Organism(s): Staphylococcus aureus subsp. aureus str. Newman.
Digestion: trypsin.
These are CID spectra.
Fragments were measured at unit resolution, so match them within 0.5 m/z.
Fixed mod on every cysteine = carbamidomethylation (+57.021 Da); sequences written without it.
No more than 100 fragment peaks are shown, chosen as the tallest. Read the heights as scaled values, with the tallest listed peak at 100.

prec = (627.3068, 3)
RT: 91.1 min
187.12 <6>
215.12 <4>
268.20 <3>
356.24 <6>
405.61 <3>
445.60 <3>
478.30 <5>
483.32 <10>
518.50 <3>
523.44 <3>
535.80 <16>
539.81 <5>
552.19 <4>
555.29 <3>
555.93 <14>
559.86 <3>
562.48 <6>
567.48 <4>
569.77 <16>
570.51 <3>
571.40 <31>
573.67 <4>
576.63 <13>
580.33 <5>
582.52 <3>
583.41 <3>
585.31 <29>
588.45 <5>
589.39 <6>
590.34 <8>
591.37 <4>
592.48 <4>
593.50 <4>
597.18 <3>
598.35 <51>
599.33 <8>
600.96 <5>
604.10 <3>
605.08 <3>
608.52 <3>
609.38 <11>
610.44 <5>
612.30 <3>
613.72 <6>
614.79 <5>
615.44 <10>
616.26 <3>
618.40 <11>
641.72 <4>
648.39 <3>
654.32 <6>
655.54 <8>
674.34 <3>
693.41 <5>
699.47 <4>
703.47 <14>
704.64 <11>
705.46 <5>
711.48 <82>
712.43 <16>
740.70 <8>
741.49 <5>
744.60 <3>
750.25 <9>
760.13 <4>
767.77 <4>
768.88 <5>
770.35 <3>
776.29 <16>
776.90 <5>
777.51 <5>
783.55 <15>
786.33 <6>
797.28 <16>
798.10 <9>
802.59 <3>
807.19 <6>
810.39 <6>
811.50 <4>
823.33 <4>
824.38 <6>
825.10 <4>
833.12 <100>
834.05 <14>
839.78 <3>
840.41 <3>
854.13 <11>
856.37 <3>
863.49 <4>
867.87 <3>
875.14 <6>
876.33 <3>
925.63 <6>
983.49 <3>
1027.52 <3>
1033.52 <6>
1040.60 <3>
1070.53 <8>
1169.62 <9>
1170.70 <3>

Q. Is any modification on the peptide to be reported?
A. Yes, this peptide has a heavy SILAC label on K2 and a heavy SILAC label on K15.

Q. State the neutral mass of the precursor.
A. The expression (m/z − 1.00728) × 3 evaluates to 1878.899 Da.

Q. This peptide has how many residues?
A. A total of 15 residues.

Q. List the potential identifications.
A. MK(+8)EQEWDDVIDTNLK(+8) (high, 99%)

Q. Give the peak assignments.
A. 483.32 -> y4, 535.80 -> b8^2+, 585.31 -> b9^2+, 598.35 -> y5, 599.33 -> y5 isotope, 654.32 -> b5, 711.48 -> y6, 712.43 -> y6 isotope, 750.25 -> b12^2+, 810.39 -> y7, 811.50 -> y7 isotope, 840.41 -> b6, 925.63 -> y8, 1040.60 -> y9, 1070.53 -> b8, 1169.62 -> b9, 1170.70 -> b9 isotope

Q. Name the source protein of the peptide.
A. 3-oxoacyl-[acyl-carrier-protein] reductase FabG (fabG, P0A0H9), residues 101 to 115.

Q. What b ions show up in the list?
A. b5, b6, b8, b9 and b12.